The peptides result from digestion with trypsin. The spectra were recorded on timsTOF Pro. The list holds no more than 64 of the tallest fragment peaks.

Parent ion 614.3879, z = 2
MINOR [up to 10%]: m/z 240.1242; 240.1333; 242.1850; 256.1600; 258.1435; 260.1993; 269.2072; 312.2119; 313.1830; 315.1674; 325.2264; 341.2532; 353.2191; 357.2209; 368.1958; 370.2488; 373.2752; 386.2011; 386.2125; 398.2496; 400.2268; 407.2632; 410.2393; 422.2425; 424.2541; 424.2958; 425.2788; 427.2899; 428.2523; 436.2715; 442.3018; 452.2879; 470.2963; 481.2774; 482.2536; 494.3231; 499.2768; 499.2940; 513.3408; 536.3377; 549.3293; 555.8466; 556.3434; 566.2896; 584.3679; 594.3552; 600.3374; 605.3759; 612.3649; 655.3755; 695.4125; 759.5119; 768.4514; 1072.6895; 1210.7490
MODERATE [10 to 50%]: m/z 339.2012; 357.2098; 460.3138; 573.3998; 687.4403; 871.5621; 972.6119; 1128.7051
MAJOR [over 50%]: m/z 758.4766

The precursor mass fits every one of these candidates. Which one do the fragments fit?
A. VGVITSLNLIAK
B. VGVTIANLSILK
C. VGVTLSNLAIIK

Candidate B: VGVTIANLSILK. The counts of b and y ions that match are 5 for A, 14 for B and 9 for C.

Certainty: very strong, 99%
Ion assignments:
ion	m/z
int(GVT-H2O)	240.13
y2-H2O	242.19
int(GVT)	258.14
y2	260.20
int(NLS)	315.17
b4-H2O	339.20
b4	357.21
y3	373.28
int(ANLS)	386.20
int(LSIL)	427.29
int(NLSI)	428.25
y4-H2O	442.30
b5-H2O	452.29
y4	460.31
b5	470.30
y10++	536.34
y11-H2O++	555.85
y11-NH3++	556.34
y5	573.40
parent-H2O++	605.38
b7	655.38
y6	687.44
y7	758.48
b8	768.45
y8	871.56
y9	972.61
y11	1128.71